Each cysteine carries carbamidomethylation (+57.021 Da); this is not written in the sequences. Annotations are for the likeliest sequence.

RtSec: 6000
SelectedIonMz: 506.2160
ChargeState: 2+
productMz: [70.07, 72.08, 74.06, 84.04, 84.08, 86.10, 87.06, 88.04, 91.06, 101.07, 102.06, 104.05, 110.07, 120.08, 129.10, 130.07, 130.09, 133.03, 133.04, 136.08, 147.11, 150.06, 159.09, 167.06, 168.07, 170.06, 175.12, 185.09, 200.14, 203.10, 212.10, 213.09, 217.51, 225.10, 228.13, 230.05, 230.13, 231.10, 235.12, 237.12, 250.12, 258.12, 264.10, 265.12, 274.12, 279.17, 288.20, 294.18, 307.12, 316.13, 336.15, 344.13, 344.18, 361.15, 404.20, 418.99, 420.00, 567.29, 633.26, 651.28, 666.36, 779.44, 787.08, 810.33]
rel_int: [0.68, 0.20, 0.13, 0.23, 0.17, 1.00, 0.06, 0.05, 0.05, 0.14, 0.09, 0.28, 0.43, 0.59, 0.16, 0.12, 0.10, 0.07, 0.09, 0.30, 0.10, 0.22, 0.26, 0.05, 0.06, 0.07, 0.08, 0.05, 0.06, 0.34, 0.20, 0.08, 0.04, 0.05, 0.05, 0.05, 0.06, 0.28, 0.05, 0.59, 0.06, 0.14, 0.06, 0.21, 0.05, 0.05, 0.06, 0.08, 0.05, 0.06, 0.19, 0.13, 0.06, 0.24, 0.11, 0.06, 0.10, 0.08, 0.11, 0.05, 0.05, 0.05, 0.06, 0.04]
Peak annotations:
y(1)	150.06
y(2)	264.10
y(3)	361.15
b(2)	265.12
b(3)	336.15
b(5)	651.28
y(3)-NH3	344.13
b(5)-H2O	633.26
a(1)	74.06
a(2)	237.12
P immonium	70.07
E-H2O immonium	84.04
N immonium	87.06
E immonium	102.06
M immonium	104.05
Y immonium	136.08
W immonium	159.09
Putative peptide: TYAWEPNM 99%
Formula: C46H62N10O14S
Calculated monoisotopic mass: 1010.4168 Da
Intensity explained: 39%
Protein's organism: Dicentrarchus labrax
Neutral mass: 1010.417 Da
Order not fixed by the main ion series: T1-Y2, W4-E5

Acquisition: The analysed material came from Dicentrarchus labrax. Sample details: material: liver; time: 85 days of feeding. The peptides result from digestion with trypsin. Instrument | Q Exactive.